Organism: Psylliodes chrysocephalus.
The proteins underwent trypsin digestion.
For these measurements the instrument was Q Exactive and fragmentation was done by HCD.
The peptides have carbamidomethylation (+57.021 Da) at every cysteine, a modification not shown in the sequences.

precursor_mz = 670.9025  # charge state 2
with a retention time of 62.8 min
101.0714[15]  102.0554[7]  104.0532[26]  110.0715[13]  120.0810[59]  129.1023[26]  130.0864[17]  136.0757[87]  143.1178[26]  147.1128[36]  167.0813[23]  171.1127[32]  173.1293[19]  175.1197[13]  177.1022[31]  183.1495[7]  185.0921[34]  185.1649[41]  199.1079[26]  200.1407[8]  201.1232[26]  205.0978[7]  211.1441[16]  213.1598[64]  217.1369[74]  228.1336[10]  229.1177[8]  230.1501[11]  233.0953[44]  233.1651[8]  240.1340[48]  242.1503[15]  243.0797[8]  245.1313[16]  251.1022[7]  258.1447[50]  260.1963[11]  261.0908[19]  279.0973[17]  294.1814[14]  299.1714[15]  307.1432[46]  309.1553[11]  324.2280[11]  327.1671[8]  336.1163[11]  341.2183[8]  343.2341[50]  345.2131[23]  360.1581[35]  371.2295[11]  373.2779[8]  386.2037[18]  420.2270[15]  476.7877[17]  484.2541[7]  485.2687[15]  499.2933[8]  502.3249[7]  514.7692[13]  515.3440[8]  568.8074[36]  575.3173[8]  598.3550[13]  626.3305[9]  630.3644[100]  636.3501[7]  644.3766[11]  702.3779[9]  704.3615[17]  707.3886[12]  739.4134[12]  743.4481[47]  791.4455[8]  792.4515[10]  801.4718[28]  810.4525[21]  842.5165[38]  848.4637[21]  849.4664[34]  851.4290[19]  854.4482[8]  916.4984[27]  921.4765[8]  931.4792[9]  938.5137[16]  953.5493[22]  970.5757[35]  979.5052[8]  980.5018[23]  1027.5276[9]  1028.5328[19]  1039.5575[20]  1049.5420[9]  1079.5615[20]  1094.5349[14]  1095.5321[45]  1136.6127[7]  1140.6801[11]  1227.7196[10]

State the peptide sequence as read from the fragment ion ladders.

At charge 2+, a precursor m/z of 670.9025 gives a neutral mass of 1339.790 Da.

Reading from the C-terminal end, the y series starts at water plus a proton (19.018):
y1 147.1128: +128.0950 = K
y2 307.1432: +160.0304 = C(+57.02)
y3 420.2270: +113.0838 = L/I
y5 630.3644: +210.1374 = a gap that could be L/I + P
y6 743.4481: +113.0837 = L/I
y7 842.5165: +99.0684 = V
y8 970.5757: +128.0592 = Q
y10 1140.6801: +170.1044 = a gap that could be A + V, or G + L/I
y11 1227.7196: +87.0395 = S
Going from the last y ion to the whole peptide (MH+): 113.08 = L/I

b ladder, starting at 1.007 for a proton, read from the N-terminus:
b2 201.1232: +200.1159 = a gap that could be L/I + S, or T + V
b3 258.1447: +57.0215 = G
b4 371.2295: +113.0848 = L/I
b6 598.3550: +227.1255 = a gap that could be A + R, or L/I + N, or Q + V

So far the sequence reads LSGLQVL{210.1374}LCK, with masses in place of the unread parts. L = Leu or Ile.

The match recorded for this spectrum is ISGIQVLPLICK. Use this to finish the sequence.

210.1374 Da is PL, whose residues add up to 210.137.
Total: 1339.790 Da calculated, 1339.790 Da from the precursor.

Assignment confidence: 99%
Labelled peaks: [(630.3644, "y5"), (258.1447, "b3"), (343.2341, "a4"), (240.1340, "b3-H2O"), (743.4481, "y6"), (307.1432, "y2"), (842.5165, "y7"), (147.1128, "y1"), (970.5757, "y8"), (129.1023, "y1-H2O"), (201.1232, "b2"), (953.5493, "y8-NH3"), (173.1293, "a2"), (386.2037, "internal SGIQ"), (130.0864, "y1-NH3"), (101.0714, "imm. Q"), (420.2270, "y3"), (299.1714, "internal GIQ"), (598.3550, "b6"), (371.2295, "b4"), (324.2280, "internal LPL"), (230.1501, "a3"), (1140.6801, "y10"), (1227.7196, "y11"), (341.2183, "internal IQV")]
Further peaks fit a co-eluting peptide: MLDMGFEVQIR [z=2] - y1 175.1197, b2 245.1313, b3 360.1581, y5 644.3766, y6 791.4455, y7 848.4637, y8 979.5052, y9 1094.5349